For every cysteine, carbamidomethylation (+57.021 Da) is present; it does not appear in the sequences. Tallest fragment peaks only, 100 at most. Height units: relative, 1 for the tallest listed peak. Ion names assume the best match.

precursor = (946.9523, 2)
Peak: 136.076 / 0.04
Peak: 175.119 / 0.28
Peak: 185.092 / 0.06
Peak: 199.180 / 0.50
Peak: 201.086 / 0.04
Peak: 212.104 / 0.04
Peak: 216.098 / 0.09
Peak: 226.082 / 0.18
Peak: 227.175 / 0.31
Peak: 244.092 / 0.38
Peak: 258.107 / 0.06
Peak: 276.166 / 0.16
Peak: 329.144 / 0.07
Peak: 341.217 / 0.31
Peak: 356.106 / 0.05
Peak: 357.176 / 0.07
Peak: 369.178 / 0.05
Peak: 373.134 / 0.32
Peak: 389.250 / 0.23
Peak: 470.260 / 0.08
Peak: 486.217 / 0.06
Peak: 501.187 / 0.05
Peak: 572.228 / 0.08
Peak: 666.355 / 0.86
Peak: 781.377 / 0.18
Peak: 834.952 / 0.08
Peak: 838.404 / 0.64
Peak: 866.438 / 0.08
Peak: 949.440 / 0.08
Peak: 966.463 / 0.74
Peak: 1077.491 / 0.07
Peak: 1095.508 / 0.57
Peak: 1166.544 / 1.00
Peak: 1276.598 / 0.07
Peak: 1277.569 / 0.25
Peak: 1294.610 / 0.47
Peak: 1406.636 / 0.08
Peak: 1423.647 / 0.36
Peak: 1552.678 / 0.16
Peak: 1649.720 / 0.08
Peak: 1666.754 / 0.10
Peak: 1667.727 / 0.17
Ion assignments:
m/z 175.119: y1+
m/z 276.166: y2+
m/z 389.250: y3+
m/z 666.355: y6+
m/z 781.377: y7+
m/z 838.404: y8+
m/z 966.463: y9+
m/z 1095.508: y10+
m/z 1166.544: y11+
m/z 1294.610: y12+
m/z 1423.647: y13+
m/z 1552.678: y14+
m/z 227.175: b2+
m/z 341.217: b3+
m/z 470.260: b4+
m/z 949.440: y9-NH3+
m/z 1077.491: y10-H2O+
m/z 1276.598: y12-H2O+
m/z 1277.569: y12-NH3+
m/z 199.180: a2+
m/z 201.086: internal-AE
m/z 216.098: internal-NE-CO
m/z 226.082: internal-NE-H2O
m/z 244.092: internal-NE
m/z 258.107: internal-EQ
m/z 329.144: internal-EQA
m/z 357.176: internal-INE
m/z 373.134: internal-NEE
m/z 486.217: internal-INEE
m/z 136.076: immonium Y
Best hit: LINEEQAEQGDGGYLTR
Confidence: 0.99
Theoretical neutral mass: 1891.8912 Da; Cleavages seen: 13 of 16; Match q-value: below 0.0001; Protein's organism: Phaeocystis antarctica; Precursor neutral mass: 1891.890 Da; Stretches of unproven order: G12-Y14

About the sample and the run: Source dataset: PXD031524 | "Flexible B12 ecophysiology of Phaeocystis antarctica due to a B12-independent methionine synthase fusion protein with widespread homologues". The sample derives from Phaeocystis antarctica. Tryptic digests of culture proteins; trap and C18 reverse-phase nano-LC (140 min gradient) on a Q Exactive Orbitrap, data-dependent top-10 MS2, label-free. The digest was prepared with trypsin. The measurements were made on Q Exactive.